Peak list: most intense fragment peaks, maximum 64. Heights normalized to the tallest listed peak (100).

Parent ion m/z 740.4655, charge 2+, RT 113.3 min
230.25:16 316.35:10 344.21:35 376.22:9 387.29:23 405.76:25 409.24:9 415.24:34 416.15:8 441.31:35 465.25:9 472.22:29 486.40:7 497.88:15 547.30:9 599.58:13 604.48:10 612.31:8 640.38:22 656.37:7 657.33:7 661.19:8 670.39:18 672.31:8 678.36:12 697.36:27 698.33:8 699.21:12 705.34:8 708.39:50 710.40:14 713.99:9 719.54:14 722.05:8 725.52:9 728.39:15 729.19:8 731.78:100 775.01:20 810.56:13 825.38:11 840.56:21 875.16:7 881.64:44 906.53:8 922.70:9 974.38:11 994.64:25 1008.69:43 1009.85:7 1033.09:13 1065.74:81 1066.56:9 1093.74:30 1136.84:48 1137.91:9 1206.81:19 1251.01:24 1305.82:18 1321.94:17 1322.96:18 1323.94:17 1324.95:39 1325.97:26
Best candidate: [+229.1629]-NAGPAGLAIVIVR (99%)
PTMs: a TMT 6/10/11-plex tag on the N-terminus
Chemical formula: C64[13C]4H119N18[15N]O17
Monoisotopic mass: 1478.9136 Da
Mass error: +1.9 ppm
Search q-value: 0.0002
Peak annotations:
230.25 16 ?
316.35 10 a1
344.21 35 b1
376.22 9 ?
387.29 23 y3 or a2
405.76 25 ?
409.24 9 ?
415.24 34 b2
416.15 8 b2 13C
441.31 35 ?
465.25 9 ?
472.22 29 b3
486.40 7 y4
497.88 15 ?
547.30 9 ?
599.58 13 y5
604.48 10 ?
612.31 8 a5
640.38 22 b5
656.37 7 ?
657.33 7 ?
661.19 8 ?
670.39 18 y6
672.31 8 ?
678.36 12 ?
697.36 27 b6
698.33 8 b6 13C
699.21 12 ?
705.34 8 ?
708.39 50 ?
710.40 14 ?
713.99 9 ?
719.54 14 ?
722.05 8 ?
725.52 9 ?
728.39 15 ?
729.19 8 ?
731.78 100 precursor-H2O++
775.01 20 ?
810.56 13 b7
825.38 11 ?
840.56 21 y8
875.16 7 ?
881.64 44 b8
906.53 8 ?
922.70 9 ?
974.38 11 ?
994.64 25 b9
1008.69 43 y10
1009.85 7 y10 13C
1033.09 13 ?
1065.74 81 y11
1066.56 9 y11 13C
1093.74 30 b10
1136.84 48 y12
1137.91 9 y12 13C
1206.81 19 b11
1251.01 24 ?
1305.82 18 b12
1321.94 17 ?
1322.96 18 ?
1323.94 17 ?
1324.95 39 ?
1325.97 26 ?

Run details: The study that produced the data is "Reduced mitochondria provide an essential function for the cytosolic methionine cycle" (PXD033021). The sample analysed here came from Paratrimastix pyriformis. Sample details: material: cells; tmt channels: differential centrifugation subcellular fractions (LOPIT). For digestion, trypsin was used. The instrument in this experiment was Orbitrap Fusion; ions were fragmented by CID. MS2 resolution: low (0.5 m/z tolerance).